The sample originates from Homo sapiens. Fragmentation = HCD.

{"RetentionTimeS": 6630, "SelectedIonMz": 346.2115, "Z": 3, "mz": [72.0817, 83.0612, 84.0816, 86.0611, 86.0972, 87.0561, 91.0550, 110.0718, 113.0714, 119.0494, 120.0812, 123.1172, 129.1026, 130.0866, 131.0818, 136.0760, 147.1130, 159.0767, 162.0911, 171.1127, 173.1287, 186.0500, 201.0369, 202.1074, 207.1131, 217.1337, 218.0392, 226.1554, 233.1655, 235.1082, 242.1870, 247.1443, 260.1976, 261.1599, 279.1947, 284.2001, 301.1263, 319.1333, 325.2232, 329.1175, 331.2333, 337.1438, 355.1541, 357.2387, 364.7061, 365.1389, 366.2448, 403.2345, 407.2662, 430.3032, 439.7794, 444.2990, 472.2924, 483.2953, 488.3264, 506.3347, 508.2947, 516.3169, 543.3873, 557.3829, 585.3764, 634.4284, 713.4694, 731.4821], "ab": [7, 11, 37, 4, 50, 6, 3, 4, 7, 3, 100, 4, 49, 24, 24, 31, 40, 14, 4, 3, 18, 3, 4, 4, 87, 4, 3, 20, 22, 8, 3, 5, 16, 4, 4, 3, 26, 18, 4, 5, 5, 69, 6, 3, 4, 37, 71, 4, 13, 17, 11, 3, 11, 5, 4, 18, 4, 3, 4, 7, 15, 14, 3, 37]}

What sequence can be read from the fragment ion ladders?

The precursor, m/z 346.2115 with charge state 3+, has neutral mass 1035.613 Da.

y ladder, read from the C-terminal end, beginning with water plus a proton (19.018):
y1 147.1130: +128.0952 = K
y2 260.1976: +113.0846 = L/I
y3 407.2662: +147.0686 = F
y4 506.3347: +99.0685 = V
y5 634.4284: +128.0937 = K
y6 731.4821: +97.0537 = P
Step from the final y ion to the whole peptide (MH+): 305.14 = a gap, not read here

From these steps alone: [gap 305.14]PKVFLK. L is written for L/I.

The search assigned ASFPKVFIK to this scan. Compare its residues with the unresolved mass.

ASF accounts for the 305.14 gap (calc. 305.138).
Total: 1035.612 Da calculated, 1035.613 Da from the precursor.

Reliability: 99%
Assigned peaks: {"120.0812": "immonium F", "207.1131": "internal SF-CO", "366.2448": "y6++", "86.0972": "immonium L/I", "129.1026": "y1-H2O+", "147.1130": "y1+", "84.0816": "immonium K-NH3", "731.4821": "y6+", "130.0866": "y1-NH3+", "131.0818": "a2+", "233.1655": "internal FI-CO", "226.1554": "internal PK", "506.3347": "y4+", "260.1976": "y2+", "585.3764": "internal PKVFI", "159.0767": "b2+", "634.4284": "y5+", "407.2662": "y3+", "439.7794": "y7++", "472.2924": "internal FPKV", "235.1082": "internal SF", "72.0817": "immonium V", "247.1443": "internal VF", "483.2953": "y8++", "325.2232": "internal PKV", "488.3264": "y4-H2O+", "261.1599": "internal FI", "242.1870": "y2-H2O+"}